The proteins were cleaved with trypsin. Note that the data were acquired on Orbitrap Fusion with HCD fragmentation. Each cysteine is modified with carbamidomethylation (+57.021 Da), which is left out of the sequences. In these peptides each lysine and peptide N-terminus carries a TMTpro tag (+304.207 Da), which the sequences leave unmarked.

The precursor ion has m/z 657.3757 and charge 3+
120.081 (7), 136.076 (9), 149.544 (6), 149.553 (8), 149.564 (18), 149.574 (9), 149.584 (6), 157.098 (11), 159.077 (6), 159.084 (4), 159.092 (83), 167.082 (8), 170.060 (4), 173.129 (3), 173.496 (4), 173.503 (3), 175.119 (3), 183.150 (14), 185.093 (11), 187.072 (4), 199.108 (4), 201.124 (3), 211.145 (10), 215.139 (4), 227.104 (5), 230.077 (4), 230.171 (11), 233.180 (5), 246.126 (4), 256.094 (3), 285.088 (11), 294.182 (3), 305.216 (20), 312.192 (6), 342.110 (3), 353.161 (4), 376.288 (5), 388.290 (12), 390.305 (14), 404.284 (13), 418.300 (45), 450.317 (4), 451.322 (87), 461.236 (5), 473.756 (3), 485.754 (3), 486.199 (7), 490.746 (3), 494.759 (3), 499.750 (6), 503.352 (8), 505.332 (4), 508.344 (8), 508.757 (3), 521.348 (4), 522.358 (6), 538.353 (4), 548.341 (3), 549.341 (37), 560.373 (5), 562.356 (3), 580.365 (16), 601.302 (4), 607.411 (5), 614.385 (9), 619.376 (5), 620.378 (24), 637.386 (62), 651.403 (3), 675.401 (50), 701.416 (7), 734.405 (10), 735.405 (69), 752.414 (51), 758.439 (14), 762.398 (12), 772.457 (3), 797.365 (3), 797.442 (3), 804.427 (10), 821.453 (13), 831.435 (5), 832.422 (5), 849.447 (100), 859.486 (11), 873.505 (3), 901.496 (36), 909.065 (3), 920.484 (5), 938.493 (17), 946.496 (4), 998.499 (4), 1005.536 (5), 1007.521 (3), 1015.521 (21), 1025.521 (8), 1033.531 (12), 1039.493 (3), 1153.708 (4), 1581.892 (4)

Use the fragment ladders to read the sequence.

Charge 3+ and m/z 657.3757 put the neutral mass of the precursor at 1969.105 Da.

From the C-terminus, the y series, with water plus one proton (19.018) as its origin:
y1 451.322: +432.304 = K(+304.21)
y2 614.385: +163.063 = Y
y3 701.416: +87.031 = S
y4 758.439: +57.023 = G
y5 859.486: +101.047 = T
Difference between MH+ and the last y ion: 1110.63 = unidentified residues

b fragments, read from the N-terminus, starting with one proton (1.007):
b1 404.284: +403.277 = V with the terminal +304.21
b2 503.352: +99.068 = V
b3 560.373: +57.021 = G
b4 675.401: +115.028 = D
b5 772.457: +97.056 = P
b6 901.496: +129.039 = E

Across the two ladders, b 901.496 to the complement of y 859.486: 210.14 = a gap consistent with L/I + P

The steps fix VVGDPE<210.14>TGSYK, where a mass stands for residues that they leave open.

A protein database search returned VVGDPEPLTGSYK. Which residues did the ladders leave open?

The gap of 210.14 is PL, calculated 210.137.
Whole peptide: calculated 1969.102 Da, measured 1969.105.

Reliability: 99%
Peaks accounted for: {"imm Y": 136.08, "internal PLT-H2O": 294.18, "intact tag": 305.22, "internal PLT": 312.19, "a1": 376.29, "b1": 404.28, "y1": 451.32, "b2": 503.35, "b3": 560.37, "y2": 614.39, "b4": 675.40, "y3": 701.42, "y4": 758.44, "b5": 772.46, "y5": 859.49, "a6": 873.51, "b6": 901.50}
Further peaks fit a co-eluting peptide: IMADNPSWDGEK [z=3] - b2 549.34, y2 580.37, b3 620.38, y3 637.39, b4 735.41, y4 752.41, b5 849.45, y5 938.49, b6 946.50, y6 1025.52, b7 1033.53